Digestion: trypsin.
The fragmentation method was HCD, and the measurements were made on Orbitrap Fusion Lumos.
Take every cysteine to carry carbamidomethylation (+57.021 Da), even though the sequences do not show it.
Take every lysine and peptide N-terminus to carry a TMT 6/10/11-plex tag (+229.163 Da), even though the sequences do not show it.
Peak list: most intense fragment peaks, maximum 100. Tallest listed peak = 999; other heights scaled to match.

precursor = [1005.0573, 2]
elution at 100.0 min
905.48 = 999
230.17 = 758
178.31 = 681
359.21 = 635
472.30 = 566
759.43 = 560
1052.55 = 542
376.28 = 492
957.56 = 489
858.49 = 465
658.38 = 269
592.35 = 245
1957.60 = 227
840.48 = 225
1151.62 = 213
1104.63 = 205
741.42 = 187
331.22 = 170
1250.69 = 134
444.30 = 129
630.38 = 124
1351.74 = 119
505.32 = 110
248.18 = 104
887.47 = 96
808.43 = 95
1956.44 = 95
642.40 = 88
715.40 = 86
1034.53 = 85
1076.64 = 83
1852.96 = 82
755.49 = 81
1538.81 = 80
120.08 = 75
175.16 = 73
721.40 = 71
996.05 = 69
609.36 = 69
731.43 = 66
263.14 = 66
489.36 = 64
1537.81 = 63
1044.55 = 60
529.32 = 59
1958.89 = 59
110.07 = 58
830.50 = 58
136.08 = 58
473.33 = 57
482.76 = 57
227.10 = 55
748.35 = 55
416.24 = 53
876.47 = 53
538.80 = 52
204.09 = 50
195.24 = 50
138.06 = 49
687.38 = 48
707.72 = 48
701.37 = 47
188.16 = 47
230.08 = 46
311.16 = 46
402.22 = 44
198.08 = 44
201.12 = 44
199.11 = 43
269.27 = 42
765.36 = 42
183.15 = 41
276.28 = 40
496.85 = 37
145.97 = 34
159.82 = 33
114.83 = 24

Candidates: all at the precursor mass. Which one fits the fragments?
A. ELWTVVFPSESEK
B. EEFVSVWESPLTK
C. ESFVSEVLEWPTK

The peptide is ELWTVVFPSESEK (A). Compare the matched b and y ions: 18 for A, 2 for B and 2 for C.

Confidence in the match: 0.99
Fragment matches:
120.08,immonium F
201.12,TV internal
230.17,intact tag
331.22,a1
359.21,b1
376.28,y1
444.30,a2
472.30,b2
505.32,y2
592.35,y3
630.38,a3
658.38,b3
721.40,y4
731.43,a4
741.42,b4-18
759.43,b4
808.43,y5
830.50,a5
840.48,b5-18
858.49,b5
887.47,y6-18
905.48,y6
957.56,b6
996.05,precursor-18^2
1034.53,y7-18
1052.55,y7
1076.64,a7
1104.63,b7
1151.62,y8
1250.69,y9
1351.74,y10
1537.81,y11
1538.81,y11 M+1